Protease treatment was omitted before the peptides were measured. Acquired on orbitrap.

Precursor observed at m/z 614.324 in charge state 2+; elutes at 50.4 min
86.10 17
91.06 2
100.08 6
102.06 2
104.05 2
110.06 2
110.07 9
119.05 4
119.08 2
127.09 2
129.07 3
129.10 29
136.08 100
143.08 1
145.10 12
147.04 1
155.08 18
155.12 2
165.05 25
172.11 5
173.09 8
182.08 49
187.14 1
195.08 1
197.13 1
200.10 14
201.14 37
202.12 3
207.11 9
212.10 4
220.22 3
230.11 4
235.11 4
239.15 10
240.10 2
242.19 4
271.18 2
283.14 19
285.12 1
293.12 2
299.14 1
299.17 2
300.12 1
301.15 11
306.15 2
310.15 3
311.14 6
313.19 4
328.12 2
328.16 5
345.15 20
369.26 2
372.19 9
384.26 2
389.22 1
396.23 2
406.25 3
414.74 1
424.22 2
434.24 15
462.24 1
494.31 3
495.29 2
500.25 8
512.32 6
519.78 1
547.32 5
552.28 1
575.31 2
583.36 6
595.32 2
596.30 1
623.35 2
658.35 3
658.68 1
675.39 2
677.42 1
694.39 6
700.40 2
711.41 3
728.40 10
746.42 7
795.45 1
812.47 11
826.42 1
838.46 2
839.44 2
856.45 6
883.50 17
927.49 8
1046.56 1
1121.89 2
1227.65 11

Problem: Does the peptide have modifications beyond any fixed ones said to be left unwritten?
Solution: None to report.

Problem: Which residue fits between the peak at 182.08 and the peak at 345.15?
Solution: The match is tyrosine (Y): gap 163.07, residue mass 163.06.

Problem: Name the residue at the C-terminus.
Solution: Tyrosine, Y.

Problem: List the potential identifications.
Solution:
1. ATQAQIKAAYY	99%

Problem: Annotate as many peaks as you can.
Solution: immonium L/I (86.10) | immonium Y (136.08) | AA internal (143.08) | a2 (145.10) | b2-18 (155.08) | QA-28 internal (172.11) | b2 (173.09) | y1 (182.08) | QA internal (200.10) | AY-28 internal (207.11) | TQ-18 internal (212.10) | TQ internal (230.11) | AY internal (235.11) | IK internal (242.19) | KAA internal (271.18) | b3-18 (283.14) | b3 (301.15) | AAY internal (306.15) | AQI internal (313.19) | QAQ internal (328.16) | y2 (345.15) | b4 (372.19) | IKAA internal (384.26) | KAAY internal (434.24) | b5 (500.25) | b6-18 (595.32) | b6-17 (596.30) | y6 (728.40) | b8 (812.47) | y7-17 (839.44) | y7 (856.45) | b9 (883.50) | y8 (927.49) | b10 (1046.56)